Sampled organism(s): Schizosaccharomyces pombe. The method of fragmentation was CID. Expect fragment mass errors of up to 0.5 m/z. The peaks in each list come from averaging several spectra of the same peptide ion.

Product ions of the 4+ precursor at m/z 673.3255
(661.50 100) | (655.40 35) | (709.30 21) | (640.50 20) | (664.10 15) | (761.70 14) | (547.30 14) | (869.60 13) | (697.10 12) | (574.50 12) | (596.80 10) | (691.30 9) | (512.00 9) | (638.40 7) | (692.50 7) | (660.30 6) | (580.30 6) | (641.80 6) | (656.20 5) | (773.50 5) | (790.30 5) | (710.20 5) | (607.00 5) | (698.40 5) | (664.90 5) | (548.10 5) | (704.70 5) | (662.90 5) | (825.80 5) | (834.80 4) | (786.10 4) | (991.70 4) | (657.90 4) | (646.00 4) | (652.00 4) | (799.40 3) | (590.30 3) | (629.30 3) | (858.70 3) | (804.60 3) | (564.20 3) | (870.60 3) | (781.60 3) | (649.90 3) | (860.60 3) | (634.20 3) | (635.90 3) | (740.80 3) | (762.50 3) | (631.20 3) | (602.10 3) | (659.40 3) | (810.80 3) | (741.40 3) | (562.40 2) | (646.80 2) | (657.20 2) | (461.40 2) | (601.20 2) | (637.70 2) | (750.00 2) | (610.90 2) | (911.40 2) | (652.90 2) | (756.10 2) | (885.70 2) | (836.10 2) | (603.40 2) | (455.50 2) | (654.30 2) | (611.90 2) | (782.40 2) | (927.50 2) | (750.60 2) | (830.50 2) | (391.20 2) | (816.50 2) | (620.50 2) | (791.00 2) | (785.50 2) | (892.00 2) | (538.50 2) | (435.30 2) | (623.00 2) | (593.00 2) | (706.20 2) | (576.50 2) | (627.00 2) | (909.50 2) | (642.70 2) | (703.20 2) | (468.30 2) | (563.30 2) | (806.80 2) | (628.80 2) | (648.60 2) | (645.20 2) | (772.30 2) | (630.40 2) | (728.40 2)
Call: IFM(ox)TAEPM(ox)SEELSVAIETGHVNPR (prob. 99%)
Monoisotopic mass: 2689.2728 Da | Bonds covered: 9 of 23 | From protein: Elongation factor 2 (eft201, O14460) | Location: 586-609 | Residues the ladder does not order: I1-E6, P7-M8, S9-E10, E17-R24
Peak assignments: 909.50 y8 | 512.00 y9^2+ | 547.30 y10^2+ | 596.80 y11^2+ | 640.50 y12^2+ | 697.10 y13^2+ | 761.70 y14^2+ | 869.60 y16^2+ | 709.30 b6 | 655.40 y18-H2O^3+ | 691.30 b6-H2O | 661.50 y18^3+ or y6-H2O | 710.20 b6 iso1